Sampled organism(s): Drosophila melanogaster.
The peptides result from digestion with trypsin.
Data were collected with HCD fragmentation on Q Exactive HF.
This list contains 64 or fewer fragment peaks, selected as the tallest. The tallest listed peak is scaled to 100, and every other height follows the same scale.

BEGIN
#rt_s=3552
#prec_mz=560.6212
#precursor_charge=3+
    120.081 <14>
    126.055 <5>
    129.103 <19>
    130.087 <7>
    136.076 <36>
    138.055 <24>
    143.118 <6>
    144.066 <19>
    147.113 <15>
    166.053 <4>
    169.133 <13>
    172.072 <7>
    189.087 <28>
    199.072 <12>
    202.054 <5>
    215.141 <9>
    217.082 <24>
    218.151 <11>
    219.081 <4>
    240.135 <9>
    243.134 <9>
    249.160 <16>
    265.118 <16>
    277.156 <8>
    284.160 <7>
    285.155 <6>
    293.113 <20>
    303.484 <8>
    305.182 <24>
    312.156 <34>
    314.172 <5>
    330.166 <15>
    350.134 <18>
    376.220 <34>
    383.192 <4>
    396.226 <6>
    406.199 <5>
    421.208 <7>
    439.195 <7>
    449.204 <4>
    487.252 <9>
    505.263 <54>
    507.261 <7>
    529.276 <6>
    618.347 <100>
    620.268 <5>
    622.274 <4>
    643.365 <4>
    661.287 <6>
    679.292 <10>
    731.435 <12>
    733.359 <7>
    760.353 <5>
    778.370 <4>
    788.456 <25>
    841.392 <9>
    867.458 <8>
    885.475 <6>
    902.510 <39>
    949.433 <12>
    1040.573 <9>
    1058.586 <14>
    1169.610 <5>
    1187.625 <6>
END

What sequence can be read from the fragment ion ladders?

For precursor m/z 560.6212 and charge 3+: neutral mass 1678.842 Da.

y fragments, read from the C-terminus, starting with one water and one proton (19.018):
y1 147.113: +128.095 = K
y2 218.151: +71.038 = A
y3 305.182: +87.031 = S
y4 376.220: +71.038 = A
y5 505.263: +129.043 = E
y6 618.347: +113.084 = L/I
y7 731.435: +113.088 = L/I
y8 788.456: +57.021 = G
y(n) 1058.586: +270.130 = a gap that could be N + R
y(n) 1187.625: +129.039 = E
The whole peptide (MH+) lies 492.22 above the last y ion, matching residues not identified by this step

With a proton (1.007) as the starting point, the b ladder from the N-terminus reads:
b2 217.082: +216.075 = a gap that could be C + L/I, or D + T, or E + S
b3 330.166: +113.084 = L/I
b5 622.274: +292.108 = a gap that could be E + Y
b6 679.292: +57.018 = G
b7 778.370: +99.078 = V
b9 949.433: +171.063 = a gap that could be G + N

From b 330.166, y 1187.625 and the neutral mass: 163.07 = Y
From b 778.370, y 788.456 and the neutral mass: 114.03 = N

That gives {216.075}LYEGVNGLLEASAK; these steps do not settle the rest. I and L are not distinguished.

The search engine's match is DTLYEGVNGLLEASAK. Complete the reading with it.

216.075 = DT (calculated 216.075)
Whole peptide: calculated 1678.841 Da, measured 1678.842.

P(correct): 99%
Matched peaks: {"129.103": "y1-18", "130.087": "y1-17", "136.076": "immonium Y", "147.113": "y1", "172.072": "int(NG)", "189.087": "a2", "199.072": "b2-18", "215.141": "int(TL)", "217.082": "b2", "218.151": "y2", "243.134": "int(LE)", "249.160": "int(LY-28)", "265.118": "int(YE-28)", "277.156": "int(LY)", "285.155": "int(NGL)", "293.113": "int(YE)", "305.182": "y3", "312.156": "b3-18", "314.172": "int(LEA)", "330.166": "b3", "350.134": "int(YEG)", "376.220": "y4", "406.199": "int(LYE)", "449.204": "int(YEGV)", "487.252": "y5-18", "505.263": "y5", "618.347": "y6", "622.274": "b5", "661.287": "b6-18", "679.292": "b6", "731.435": "y7", "760.353": "b7-18", "778.370": "b7", "788.456": "y8", "885.475": "y9-17", "949.433": "b9", "1040.573": "y11-18", "1058.586": "y11", "1169.610": "y12-18", "1187.625": "y12"}